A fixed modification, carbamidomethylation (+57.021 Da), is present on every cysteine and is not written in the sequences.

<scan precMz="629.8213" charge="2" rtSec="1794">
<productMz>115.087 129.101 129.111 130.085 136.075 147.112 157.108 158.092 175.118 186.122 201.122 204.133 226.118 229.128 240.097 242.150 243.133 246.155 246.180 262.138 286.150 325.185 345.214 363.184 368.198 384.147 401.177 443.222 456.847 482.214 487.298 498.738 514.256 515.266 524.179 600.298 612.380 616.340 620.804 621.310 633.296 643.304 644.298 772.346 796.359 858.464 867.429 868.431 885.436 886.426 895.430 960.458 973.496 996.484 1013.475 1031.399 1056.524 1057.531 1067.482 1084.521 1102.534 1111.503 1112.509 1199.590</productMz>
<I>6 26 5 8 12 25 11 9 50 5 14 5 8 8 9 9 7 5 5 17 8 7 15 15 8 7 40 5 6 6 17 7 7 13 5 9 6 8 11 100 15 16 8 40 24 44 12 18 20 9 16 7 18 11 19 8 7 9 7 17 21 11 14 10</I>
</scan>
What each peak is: y(1)-H2O 157.11; y(1)-NH3 158.09; y(1) 175.12; y(2)-NH3 229.13; LQ internal 242.15; LE internal 243.13; y(2) 246.16; b(2) 286.15; b(3)-NH3 384.15; b(3) 401.18; b(7)²⁺ 443.22; y(4) 487.30; b(8)-NH3²⁺ 498.74; b(4) 514.26; y(5) 616.34; parent-NH3²⁺ 621.31; b(5) 643.30; b(6) 772.35; y(7) 858.46; b(7)-H2O 867.43; b(7) 885.44; y(8) 973.50; b(8) 1013.48; a(9) 1056.52; a(9) M+1 1057.53; b(9) 1084.52; y(9) 1102.53
Proposed peptide: REDLEELQAR
P(correct): 99%
Lower-ranked matches: n/a
Molecular formula: C51H87N17O20
Monoisotopic mass: 1257.6313 Da
Mass error: -2.6 ppm
Bond coverage: 9 of 9
Peptide ends: one end was not made by the enzyme
Residues the ladder does not order: none

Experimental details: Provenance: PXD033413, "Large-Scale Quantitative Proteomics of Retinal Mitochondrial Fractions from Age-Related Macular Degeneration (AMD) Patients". Sample organism: Homo sapiens. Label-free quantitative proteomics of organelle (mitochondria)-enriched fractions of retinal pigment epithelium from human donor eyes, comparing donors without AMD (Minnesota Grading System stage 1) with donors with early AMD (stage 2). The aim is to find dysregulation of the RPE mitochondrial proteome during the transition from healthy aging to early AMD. Sample details: material: retinal pigment epithelium, organelle-enriched fraction; clinical group: early AMD (Minnesota Grading System stage 2). Digestion: trypsin. Run on Orbitrap Fusion Lumos.